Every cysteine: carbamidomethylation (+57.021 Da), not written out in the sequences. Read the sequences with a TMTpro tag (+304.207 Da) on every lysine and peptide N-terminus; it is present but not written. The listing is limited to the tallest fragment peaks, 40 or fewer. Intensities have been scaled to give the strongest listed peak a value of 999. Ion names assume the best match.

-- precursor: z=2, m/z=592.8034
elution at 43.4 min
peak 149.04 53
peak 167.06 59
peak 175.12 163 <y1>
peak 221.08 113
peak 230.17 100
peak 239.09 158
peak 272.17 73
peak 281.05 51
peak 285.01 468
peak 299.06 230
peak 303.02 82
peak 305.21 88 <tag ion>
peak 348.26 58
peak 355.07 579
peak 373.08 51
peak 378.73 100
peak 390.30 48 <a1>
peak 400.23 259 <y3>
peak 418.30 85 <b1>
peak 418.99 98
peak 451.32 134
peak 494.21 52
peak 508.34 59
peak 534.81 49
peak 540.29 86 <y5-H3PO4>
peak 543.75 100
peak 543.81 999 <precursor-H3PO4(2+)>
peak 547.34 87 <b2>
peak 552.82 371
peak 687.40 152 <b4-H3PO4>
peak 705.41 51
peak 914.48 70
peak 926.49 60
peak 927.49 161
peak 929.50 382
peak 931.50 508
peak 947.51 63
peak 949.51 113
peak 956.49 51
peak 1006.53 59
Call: IEAS[Phospho]PQR, fairly confident, 90%
Modified residues: phosphorylation on S4
Elemental formula: C41[13C]7H83N12[15N]2O18P
Error: -0.0 ppm
Matched intensity: 30%
Bonds covered: 4 of 6
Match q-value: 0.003
From protein: Methyl-CpG-binding domain protein 5 (Mbd5, B1AYB6)
Location: 453-459
Organism: Mus musculus
Residues the ladder does not order: A3-S4, P5-Q6

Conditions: Biological source: Mus musculus. Sample conditions: material: chondrocytes; extract: phosphopeptide enriched (Fe-NTA); fraction: 11. Proteins were digested with trypsin. MS instrument: Orbitrap Fusion Lumos.